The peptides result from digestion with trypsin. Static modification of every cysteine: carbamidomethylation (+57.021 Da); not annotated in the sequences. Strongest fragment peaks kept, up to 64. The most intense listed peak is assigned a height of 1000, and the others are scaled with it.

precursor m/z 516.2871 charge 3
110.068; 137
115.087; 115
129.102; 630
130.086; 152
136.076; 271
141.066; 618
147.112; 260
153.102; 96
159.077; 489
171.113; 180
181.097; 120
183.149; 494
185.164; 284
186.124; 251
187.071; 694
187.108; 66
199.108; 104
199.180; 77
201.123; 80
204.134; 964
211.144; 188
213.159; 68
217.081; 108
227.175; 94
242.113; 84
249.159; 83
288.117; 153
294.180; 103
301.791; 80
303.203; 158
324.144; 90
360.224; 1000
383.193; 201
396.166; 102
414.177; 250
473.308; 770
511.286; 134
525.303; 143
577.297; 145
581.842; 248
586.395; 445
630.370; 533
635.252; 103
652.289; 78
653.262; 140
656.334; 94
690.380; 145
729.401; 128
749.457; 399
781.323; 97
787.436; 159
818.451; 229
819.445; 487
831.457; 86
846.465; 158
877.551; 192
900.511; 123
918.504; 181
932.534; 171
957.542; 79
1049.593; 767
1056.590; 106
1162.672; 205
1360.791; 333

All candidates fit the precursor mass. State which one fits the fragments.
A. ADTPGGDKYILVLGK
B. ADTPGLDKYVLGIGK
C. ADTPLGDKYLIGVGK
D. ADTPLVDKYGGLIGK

Option: C; peptide: ADTPLGDKYLIGVGK.

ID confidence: confident, 99%
Fragment assignments: {"y1-H2O": 129.102, "y1-NH3": 130.086, "Y immonium": 136.076, "y1": 147.112, "a2": 159.077, "int(LG)": 171.113, "int(TP-H2O)": 181.097, "int(PL-CO)": 183.149, "y2-H2O": 186.124, "b2": 187.071, "y2-NH3": 187.108, "int(TP)": 199.108, "int(LI-CO)": 199.180, "y2": 204.134, "int(PL)": 211.144, "int(DT)": 217.081, "int(LI)": 227.175, "b3": 288.117, "y3": 303.203, "y4": 360.224, "int(PLGD)": 383.193, "y5": 473.308, "int(PLGDK)": 511.286, "y10(2+)": 525.303, "y11(2+)": 581.842, "y6": 586.395, "y12(2+)": 630.370, "b7-H2O": 652.289, "y14-H2O(2+)": 729.401, "y7": 749.457, "y8": 877.551, "y10": 1049.593, "y11": 1162.672, "y13": 1360.791}